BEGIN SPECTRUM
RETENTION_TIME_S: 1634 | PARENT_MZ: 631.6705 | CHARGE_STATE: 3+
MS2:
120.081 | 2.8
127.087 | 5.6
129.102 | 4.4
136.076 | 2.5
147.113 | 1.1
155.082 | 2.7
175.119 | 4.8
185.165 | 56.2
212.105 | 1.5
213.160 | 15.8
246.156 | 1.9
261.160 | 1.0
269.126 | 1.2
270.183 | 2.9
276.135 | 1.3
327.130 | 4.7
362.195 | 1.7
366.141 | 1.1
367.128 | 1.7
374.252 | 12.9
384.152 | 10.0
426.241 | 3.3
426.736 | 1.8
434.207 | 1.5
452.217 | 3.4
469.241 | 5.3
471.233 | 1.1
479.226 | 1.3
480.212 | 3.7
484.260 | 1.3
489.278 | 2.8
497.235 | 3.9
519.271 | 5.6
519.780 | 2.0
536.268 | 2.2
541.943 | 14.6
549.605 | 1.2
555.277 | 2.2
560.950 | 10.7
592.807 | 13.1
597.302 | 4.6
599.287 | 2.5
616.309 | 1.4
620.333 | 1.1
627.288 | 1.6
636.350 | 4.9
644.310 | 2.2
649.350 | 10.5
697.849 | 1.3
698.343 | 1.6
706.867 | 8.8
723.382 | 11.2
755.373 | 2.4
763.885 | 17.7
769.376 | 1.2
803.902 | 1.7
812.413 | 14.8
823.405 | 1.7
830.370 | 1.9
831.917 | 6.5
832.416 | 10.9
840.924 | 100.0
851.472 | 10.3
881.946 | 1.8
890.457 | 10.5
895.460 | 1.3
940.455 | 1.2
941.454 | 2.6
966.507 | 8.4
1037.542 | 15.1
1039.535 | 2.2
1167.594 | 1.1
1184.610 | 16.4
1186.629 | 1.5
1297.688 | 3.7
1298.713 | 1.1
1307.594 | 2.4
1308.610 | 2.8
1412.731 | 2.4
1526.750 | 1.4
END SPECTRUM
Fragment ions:
175.119  y1 +R
246.156  y2 +A
374.252  y3 +K
489.278  y4 +D
636.350  y5 +F
723.382  y6 +S
362.195  y6²⁺
851.472  y7 +K
426.241  y7²⁺
966.507  y8 +D
1037.542  y9 +A
519.271  y9²⁺
1184.610  y10 +F
592.807  y10²⁺
1297.688  y11 +L
649.350  y11²⁺
1412.731  y12 +D
706.867  y12²⁺
1526.750  y13 +N
763.885  y13²⁺
812.413  y14²⁺ +P
541.943  y14³⁺
840.924  y15²⁺ +G
560.950  y15³⁺
890.457  y16²⁺ +V
213.160  b2 +LV
270.183  b3 +G
1167.594  y10-NH3
697.849  y12-H2O²⁺
698.343  y12-NH3²⁺
755.373  y13-NH3²⁺
803.902  y14-NH3²⁺
831.917  y15-H2O²⁺
832.416  y15-NH3²⁺
881.946  y16-NH3²⁺
620.333  b12-H2O²⁺
185.165  a2
127.087  internal GP-CO
155.082  internal GP
212.105  internal PN
261.160  internal LF
269.126  internal GPN
327.130  internal PND
384.152  internal GPND
120.081  immonium F
Potential peptides:
1. LVGPNDLFADKSFDKAR (0.99)
Modifications: none
Formula: C85H133N23O26
Calculated mass: 1891.9792 Da
Mass error: +5.5 ppm
Bonds covered: 16 of 16
Organism: Methanococcus maripaludis
Precursor neutral mass: 1891.990 Da

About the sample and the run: The study covers Nitratidesulfovibrio vulgaris str. Hildenborough and Methanococcus maripaludis S2. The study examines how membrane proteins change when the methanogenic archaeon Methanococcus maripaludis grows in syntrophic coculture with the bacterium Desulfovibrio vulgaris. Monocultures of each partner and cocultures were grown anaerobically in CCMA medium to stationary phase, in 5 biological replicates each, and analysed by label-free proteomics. Experimental condition: treatment: monoculture; material: whole cells; medium: CCMA medium, anaerobic, 37 °C; time: stationary phase. The digest was prepared with trypsin. Instrument used: Orbitrap Exploris 480. Fragmentation used: HCD.